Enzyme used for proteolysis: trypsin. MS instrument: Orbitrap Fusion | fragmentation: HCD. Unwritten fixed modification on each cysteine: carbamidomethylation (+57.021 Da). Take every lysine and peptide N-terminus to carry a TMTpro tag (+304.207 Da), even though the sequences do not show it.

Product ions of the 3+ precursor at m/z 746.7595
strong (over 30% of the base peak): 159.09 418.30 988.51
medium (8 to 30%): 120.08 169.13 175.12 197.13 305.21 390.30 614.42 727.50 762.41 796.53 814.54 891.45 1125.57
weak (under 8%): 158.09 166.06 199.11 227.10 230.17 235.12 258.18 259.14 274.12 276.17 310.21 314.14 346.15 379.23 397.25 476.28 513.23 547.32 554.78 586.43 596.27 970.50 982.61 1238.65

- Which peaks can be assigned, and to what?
  y1+ +R 175.12
y2+ +T 276.17
y4+ +TV 476.28
y5+ +A 547.32
y7+ +SQ 762.41
y8+ +E 891.45
y9+ +P 988.51
y10+ +H 1125.57
y11+ +I 1238.65
b1+ +I 418.30
b3+ +PV 614.42
b4+ +L 727.50
b5+ +S 814.54
y1-NH3+ 158.09
y2-NH3+ 259.14
y9-H2O+ 970.50
b5-H2O+ 796.53
b6-H2O+ 982.61
a1+ 390.30
a3+ 586.43
internal PV-CO 169.13
internal PV 197.13
internal PE-CO 199.11
internal PE 227.10
internal HP 235.12
internal SW 274.12
internal PVL 310.21
internal PES 314.14
internal PVLS 397.25
internal PESQA 513.23
W immonium 159.09
cleaved tag 305.21

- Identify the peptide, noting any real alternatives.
  IPVLSWIHPESQATVTR
How sure: 99%

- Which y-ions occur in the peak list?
  y1, y2, y4, y5, y7, y8, y9, y10 and y11.

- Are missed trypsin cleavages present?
  There are none.